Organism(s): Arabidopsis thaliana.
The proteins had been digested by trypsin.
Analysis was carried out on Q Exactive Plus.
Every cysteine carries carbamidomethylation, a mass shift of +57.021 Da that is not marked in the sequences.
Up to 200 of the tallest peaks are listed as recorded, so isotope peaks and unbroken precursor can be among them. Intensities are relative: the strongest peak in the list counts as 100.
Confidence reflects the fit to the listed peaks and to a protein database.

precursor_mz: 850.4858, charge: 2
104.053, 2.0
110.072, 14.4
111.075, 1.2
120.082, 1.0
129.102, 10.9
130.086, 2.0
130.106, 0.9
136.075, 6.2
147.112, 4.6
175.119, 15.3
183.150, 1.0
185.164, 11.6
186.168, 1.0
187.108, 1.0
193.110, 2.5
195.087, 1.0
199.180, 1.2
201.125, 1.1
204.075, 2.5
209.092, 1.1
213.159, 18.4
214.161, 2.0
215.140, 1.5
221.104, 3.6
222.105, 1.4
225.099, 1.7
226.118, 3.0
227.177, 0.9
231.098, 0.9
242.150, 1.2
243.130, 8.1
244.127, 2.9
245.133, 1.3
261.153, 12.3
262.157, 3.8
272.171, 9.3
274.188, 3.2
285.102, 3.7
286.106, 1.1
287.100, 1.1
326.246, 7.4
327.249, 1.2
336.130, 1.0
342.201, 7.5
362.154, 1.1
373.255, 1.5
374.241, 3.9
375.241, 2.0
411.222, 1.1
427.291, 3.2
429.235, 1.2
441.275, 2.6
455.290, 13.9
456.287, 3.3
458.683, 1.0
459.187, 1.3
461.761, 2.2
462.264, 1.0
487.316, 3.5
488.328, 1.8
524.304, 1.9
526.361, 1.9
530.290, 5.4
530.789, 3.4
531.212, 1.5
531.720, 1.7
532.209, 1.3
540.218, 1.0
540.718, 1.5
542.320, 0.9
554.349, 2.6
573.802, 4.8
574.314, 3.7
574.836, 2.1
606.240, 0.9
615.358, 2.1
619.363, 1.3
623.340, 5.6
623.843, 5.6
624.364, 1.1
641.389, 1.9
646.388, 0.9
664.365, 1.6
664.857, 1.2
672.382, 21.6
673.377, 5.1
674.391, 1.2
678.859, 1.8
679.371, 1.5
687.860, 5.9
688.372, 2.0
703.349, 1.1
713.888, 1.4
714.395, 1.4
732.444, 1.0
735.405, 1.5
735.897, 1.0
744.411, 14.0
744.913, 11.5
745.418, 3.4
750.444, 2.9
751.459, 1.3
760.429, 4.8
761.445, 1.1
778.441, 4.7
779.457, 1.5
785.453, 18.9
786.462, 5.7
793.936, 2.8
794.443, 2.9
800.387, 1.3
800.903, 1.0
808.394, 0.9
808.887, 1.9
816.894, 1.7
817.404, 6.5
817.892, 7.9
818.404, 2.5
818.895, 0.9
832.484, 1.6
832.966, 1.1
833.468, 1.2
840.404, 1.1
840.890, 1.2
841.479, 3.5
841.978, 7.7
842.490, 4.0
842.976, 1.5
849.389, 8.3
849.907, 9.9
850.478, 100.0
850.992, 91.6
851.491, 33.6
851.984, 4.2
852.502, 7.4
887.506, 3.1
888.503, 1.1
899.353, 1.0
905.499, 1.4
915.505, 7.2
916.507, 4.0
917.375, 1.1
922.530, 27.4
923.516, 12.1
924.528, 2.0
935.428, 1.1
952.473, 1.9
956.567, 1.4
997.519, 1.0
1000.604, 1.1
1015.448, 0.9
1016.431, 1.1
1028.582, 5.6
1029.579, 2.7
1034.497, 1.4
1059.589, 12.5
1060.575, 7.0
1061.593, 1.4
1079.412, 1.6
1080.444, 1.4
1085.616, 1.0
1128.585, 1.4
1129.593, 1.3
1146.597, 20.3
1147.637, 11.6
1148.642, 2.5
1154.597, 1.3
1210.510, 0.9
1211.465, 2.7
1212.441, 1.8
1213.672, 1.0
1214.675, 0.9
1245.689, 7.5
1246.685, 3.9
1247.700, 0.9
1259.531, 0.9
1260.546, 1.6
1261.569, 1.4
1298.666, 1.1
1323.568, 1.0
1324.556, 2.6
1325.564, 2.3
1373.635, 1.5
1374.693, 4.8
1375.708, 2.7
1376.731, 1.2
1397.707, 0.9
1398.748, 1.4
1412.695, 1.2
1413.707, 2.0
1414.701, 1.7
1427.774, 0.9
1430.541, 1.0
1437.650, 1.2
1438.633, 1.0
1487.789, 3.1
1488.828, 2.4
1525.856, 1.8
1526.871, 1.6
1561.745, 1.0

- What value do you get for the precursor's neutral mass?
  Mass (neutral) 1698.957 Da, computed as (m/z − 1.00728) × 2.

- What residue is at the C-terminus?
  The residue is arginine (R).

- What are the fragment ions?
  175.119 (y(1)), 274.188 (y(2)), 373.255 (y(3)), 615.358 (y(5)), 672.382 (y(6)), 785.453 (y(7)), 922.530 (y(8)), 461.761 (y(8)^2), 1059.589 (y(9)), 530.290 (y(9)^2), 1146.597 (y(10)), 573.802 (y(10)^2), 1245.689 (y(11)), 623.340 (y(11)^2), 687.860 (y(12)^2), 1487.789 (y(13)), 744.411 (y(13)^2), 793.936 (y(14)^2), 213.159 (b(2)), 326.246 (b(3)), 455.290 (b(4)), 554.349 (b(5)), 641.389 (b(6)), 778.441 (b(7)), 915.505 (b(8)), 1028.582 (b(9)), 1085.616 (b(10)), 1213.672 (b(11)), 664.365 (b(12)^2), 713.888 (b(13)^2), 1525.856 (b(14)), 905.499 (y(8)-NH3), 1128.585 (y(10)-H2O), 678.859 (y(12)-H2O^2), 735.405 (y(13)-H2O^2), 735.897 (y(13)-NH3^2), 760.429 (b(7)-H2O), 185.164 (a(2)), 427.291 (a(4)), 526.361 (a(5)), 887.506 (a(8)), 841.479 (prec-H2O^2), 841.978 (prec-NH3^2), 850.478 (prec^2), 187.108 (int. VS), 225.099 (int. SH), 342.201 (int. VLE), 362.154 (int. SHH), 429.235 (int. LEVS), 110.072 (immonium H), 111.075 (immonium H 13C), 186.168 (a(2) 13C), 214.161 (b(2) 13C), 327.249 (b(3) 13C), 462.264 (y(8)^2 13C), 530.789 (y(9)^2 13C), 623.843 (y(11)^2 13C), 714.395 (b(13)^2 13C), 744.913 (y(13)^2 13C), 745.418 (y(13)^2 13C2), 786.462 (y(7) 13C), 794.443 (y(14)^2 13C), 888.503 (a(8) 13C), 916.507 (b(8) 13C), 1029.579 (b(9) 13C), 1129.593 (y(10)-H2O 13C), 1214.675 (b(11) 13C), 1246.685 (y(11) 13C), 1526.871 (b(14) 13C)

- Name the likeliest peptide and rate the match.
  LVLEVSHHLGQNVVR
Match confidence: 0.99
Other candidates: none close

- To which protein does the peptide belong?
  ATP synthase subunit beta-1, mitochondrial (At5g08670, P83483), residues 120 to 134; the same sequence is also encoded elsewhere (other genes: 7).